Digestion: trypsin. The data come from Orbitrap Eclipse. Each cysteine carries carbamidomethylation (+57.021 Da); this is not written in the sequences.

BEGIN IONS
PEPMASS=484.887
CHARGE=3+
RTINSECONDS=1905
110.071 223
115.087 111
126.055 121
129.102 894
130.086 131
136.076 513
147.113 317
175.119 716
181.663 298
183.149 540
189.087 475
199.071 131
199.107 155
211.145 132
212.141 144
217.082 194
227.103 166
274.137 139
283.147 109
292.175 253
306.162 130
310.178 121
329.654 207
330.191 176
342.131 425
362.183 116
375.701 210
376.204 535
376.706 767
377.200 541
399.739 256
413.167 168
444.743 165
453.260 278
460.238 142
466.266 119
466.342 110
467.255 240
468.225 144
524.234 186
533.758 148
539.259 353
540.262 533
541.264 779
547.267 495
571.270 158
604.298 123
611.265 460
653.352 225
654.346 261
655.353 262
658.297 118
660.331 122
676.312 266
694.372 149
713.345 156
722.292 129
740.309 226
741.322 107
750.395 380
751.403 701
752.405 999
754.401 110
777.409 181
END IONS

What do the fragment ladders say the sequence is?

Precursor: m/z 484.887; charge: 3+; neutral mass: 1451.639 Da.

Reading the y ions from the C-terminus, with water plus a proton (19.018) as the start:
y1 175.119: +156.101 = R
y2 306.162: +131.043 = M
y3 377.200: +71.038 = A
y4 524.234: +147.034 = M(+15.99)
y5 611.265: +87.031 = S
y6 740.309: +129.044 = E
Last y ion to whole peptide (MH+): 712.34 = a gap, left open

For the b series, read from the N-terminus and start from a proton (1.007):
b 571.270: +570.263 = a gap, left open
b 713.345: +142.075 = tentatively A + A

Combined: <570.263><142.075>ESM(+15.99)AMR. These steps give only the mass of each gap.

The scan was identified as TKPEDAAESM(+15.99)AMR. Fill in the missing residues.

570.263 = TKPED (calculated 570.265)
142.075 = AA (calculated 142.074)
Whole peptide: calculated 1451.638 Da, measured 1451.639.

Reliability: 95%
Identified fragments: 175.12 y1; 212.14 b2-H2O; 306.16 y2; 310.18 b3-NH3; 377.20 y3; 460.24 y4-CH4SO; 524.23 y4; 547.27 y5-CH4SO; 571.27 b5; 611.27 y5; 676.31 y12^2+; 713.35 b7; 722.29 y6-H2O; 740.31 y6